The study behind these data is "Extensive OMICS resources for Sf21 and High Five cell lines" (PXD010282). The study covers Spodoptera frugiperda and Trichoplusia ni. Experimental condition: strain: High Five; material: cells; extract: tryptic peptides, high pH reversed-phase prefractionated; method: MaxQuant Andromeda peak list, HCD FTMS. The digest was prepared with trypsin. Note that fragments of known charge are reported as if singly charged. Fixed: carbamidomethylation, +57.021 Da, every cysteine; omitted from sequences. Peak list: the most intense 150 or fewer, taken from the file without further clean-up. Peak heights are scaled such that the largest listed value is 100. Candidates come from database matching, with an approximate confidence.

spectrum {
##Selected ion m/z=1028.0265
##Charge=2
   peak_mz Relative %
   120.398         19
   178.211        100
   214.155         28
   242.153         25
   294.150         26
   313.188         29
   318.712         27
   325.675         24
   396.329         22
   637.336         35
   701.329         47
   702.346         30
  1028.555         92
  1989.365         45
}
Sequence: QLALETIDLNKDPYFM(ox)K
Conf.: 0.90
Modifications: oxidation on M16; Calculated mass: 2054.0394 Da; Intensity explained: 35%; Residues whose order the peaks leave open: Q1-L2, L4-D12, P13-F15, M16-K17
Ions assigned:
214.155,a2
242.153,b2
294.150,y2
313.188,b3
637.336,y5-CH4SO
701.329,y5